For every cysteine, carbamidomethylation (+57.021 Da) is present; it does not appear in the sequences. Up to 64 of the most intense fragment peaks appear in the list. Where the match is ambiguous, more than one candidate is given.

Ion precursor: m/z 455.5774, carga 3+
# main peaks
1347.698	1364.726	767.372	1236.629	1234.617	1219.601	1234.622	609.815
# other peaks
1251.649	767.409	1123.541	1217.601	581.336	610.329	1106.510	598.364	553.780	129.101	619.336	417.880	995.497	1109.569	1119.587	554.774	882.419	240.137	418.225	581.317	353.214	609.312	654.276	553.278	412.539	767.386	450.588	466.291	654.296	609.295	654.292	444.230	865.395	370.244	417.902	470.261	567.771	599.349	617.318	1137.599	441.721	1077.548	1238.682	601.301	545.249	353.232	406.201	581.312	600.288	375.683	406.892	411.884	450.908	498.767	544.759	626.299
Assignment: no confident match
Neutral mass: 1363.710 Da

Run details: Organisms in this study: Pan troglodytes and Pongo pygmaeus. Proteolysis: trypsin. Acquisition instrument: Orbitrap Fusion.